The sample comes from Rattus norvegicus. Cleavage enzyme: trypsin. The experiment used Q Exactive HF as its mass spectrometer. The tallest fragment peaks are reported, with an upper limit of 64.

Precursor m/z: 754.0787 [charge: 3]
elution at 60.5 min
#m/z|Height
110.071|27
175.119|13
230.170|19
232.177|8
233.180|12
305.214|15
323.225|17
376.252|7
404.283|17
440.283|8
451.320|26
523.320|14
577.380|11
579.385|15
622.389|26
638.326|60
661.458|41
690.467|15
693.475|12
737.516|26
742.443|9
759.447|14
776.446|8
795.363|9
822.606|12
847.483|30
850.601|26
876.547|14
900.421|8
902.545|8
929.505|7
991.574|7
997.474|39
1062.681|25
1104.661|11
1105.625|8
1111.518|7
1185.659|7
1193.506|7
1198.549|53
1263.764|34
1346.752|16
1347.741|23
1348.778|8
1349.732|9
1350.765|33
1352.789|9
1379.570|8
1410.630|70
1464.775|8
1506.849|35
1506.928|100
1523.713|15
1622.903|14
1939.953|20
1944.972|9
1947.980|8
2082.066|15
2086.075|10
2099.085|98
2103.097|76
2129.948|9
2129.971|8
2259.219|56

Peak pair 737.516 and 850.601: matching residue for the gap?
The gap amounts to 113.085; the matching residue is leucine or isoleucine (L/I) at residue mass 113.084.

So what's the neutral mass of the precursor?
Evaluating 3 × (m/z − 1.00728) gives 2259.214 Da.

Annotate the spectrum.
175.119 (y1 +R), 638.326 (y6), 900.421 (y8 +FD), 997.474 (y9 +P), 1111.518 (y10 +N), 1198.549 (y11 +S), 1410.630 (y13 +PD), 1523.713 (y14 +I), 737.516 (b1 +(tmtpro)-K(tmtpro)), 850.601 (b2 +I), 1062.681 (b4 +PD), 1263.764 (b6 +SN), 1622.903 (b9 +PFD), 822.606 (a2), 305.214 (whole tag)

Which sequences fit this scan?
  (tmtpro)-K(tmtpro)IPDSNPFDATAGYR, 0.99
Likely interfering peptide: (tmtpro)-VLDSGAPIK(tmtpro), charge 2, m/z 754.47; its peaks: 451.320 (y1), 661.458 (y3), 776.446 (b5), 847.483 (b6), 876.547 (y6), 991.574 (y7), 1104.661 (y8)